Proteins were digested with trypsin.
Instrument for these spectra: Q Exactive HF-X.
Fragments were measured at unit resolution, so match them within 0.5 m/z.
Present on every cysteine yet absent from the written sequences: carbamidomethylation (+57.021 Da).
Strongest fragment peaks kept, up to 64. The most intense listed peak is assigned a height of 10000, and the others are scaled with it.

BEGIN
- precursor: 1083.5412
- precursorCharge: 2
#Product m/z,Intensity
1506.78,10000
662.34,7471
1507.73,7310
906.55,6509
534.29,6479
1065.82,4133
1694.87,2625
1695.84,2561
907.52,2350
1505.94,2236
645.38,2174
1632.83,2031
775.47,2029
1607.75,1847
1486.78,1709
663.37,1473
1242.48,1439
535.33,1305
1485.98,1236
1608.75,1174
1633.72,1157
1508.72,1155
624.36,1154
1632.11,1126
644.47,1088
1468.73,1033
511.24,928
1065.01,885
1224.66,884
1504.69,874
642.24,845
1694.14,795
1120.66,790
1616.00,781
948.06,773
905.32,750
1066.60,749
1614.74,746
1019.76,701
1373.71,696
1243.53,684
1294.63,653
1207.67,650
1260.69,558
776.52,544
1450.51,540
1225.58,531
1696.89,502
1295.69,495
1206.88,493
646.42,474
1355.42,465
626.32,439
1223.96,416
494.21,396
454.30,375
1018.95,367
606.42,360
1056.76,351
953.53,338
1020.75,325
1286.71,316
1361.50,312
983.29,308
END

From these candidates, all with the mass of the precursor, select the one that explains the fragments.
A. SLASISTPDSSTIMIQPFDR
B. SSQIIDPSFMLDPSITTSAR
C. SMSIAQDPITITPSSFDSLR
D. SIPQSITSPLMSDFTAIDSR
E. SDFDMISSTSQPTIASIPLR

Option A. The matched b and y ions number 16 for A, 3 for B, 2 for C, 5 for D and 1 for E.

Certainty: high
Explained peaks: [(534.29, "y4"), (662.34, "y5"), (775.47, "y6"), (906.55, "y7"), (1019.76, "y8"), (1120.66, "y9"), (1207.67, "y10"), (1294.63, "y11"), (1506.78, "y13"), (1607.75, "y14"), (1694.87, "y15"), (948.06, "y17^2"), (1260.69, "b13"), (1504.69, "b15"), (1632.83, "b16"), (645.38, "y5-NH3"), (454.30, "b5-H2O"), (642.24, "b7-H2O"), (1373.71, "b14-H2O"), (1486.78, "b15-H2O"), (1614.74, "b16-H2O"), (535.33, "y4 13C"), (646.42, "y5-NH3 13C"), (663.37, "y5 13C"), (776.52, "y6 13C"), (907.52, "y7 13C"), (1020.75, "y8 13C"), (1295.69, "y11 13C"), (1507.73, "y13 13C"), (1608.75, "y14 13C"), (1633.72, "b16 13C"), (1695.84, "y15 13C")]